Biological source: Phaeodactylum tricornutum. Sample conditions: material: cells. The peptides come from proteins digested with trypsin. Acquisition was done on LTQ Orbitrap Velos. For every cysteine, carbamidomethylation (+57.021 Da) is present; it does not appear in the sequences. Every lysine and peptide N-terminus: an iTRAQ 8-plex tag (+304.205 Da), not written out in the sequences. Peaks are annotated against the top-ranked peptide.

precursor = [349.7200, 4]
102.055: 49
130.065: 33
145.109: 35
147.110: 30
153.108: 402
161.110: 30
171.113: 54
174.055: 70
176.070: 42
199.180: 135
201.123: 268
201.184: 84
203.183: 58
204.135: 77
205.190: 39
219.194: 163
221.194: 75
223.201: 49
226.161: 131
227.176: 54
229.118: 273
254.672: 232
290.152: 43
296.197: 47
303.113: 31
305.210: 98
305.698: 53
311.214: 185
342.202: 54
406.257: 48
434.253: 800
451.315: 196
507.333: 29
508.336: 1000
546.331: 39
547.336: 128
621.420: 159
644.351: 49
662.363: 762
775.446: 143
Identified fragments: 102.055 is imm E | 171.113 is int(LG) | 199.180 is int(LL-CO) | 201.123 is int(LD-CO) | 226.161 is y1 2+ | 227.176 is int(LL) | 229.118 is int(LD) | 254.672 is y2 2+ | 305.210 is cleaved tag | 311.214 is y3 2+ | 342.202 is int(LDL) | 406.257 is a1 | 434.253 is b1 | 451.315 is y1 | 508.336 is y2 | 547.336 is b2 | 621.420 is y3 | 644.351 is b3-H2O | 662.363 is b3 | 775.446 is b4
Interpretation: ELDLLGK (prob. 99%)
Modifications: only the fixed ones
Calculated monoisotopic mass: 1394.8594 Da
Explained intensity: 77%
Bond coverage: 6 of 6
Protein: Uncharacterized protein (PTTT1_LOCUS25444, A0A8J9X4F5)
Location: 9-15
Order not fixed by the main ion series: none